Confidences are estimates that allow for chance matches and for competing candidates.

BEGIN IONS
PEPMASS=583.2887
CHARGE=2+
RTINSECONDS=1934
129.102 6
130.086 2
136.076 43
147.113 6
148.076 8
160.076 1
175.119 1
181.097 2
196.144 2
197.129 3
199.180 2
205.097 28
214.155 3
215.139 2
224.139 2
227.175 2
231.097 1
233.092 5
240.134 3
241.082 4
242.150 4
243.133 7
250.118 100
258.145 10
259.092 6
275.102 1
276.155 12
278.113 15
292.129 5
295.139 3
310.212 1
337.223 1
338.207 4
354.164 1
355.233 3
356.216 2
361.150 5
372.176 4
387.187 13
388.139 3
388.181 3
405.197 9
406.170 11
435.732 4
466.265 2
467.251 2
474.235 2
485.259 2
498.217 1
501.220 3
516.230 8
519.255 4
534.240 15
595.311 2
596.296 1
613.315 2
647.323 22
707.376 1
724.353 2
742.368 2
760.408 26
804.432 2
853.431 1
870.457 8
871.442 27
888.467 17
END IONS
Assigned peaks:
147.113	y1 +K
276.155	y2 +E
405.197	y3 +E
534.240	y4 +E
647.323	y5 +L
760.408	y6 +L
888.467	y7 +Q
278.113	b2 +(cam)-GY
406.170	b3 +Q
519.255	b4 +L
129.102	y1-H2O
130.086	y1-NH3
258.145	y2-H2O
387.187	y3-H2O
516.230	y4-H2O
870.457	y7-H2O
871.442	y7-NH3
435.732	y7-H2O 2+
250.118	a2
199.180	int(LL-CO)
214.155	int(QL-CO)
215.139	int(LE-CO)
227.175	int(LL)
231.097	int(EE-CO)
241.082	int(EE-H2O)
242.150	int(QL)
243.133	int(LE)
259.092	int(EE)
292.129	int(YQ)
338.207	int(LLE-H2O)
354.164	int(LEE-H2O)
355.233	int(QLL)
356.216	int(LLE)
372.176	int(LEE)
485.259	int(LLEE)
501.220	int(LEEE)
136.076	imm. Y
Rank 1: (cam)-GYQLLEEEK
Posterior probability: 0.70

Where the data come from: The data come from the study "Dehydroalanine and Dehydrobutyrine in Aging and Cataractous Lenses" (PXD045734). Species sampled: Homo sapiens. The sample: material: lens fiber cells; extract: urea-insoluble fraction. The sample was digested using trypsin. Instrument: Q Exactive; fragmentation: HCD.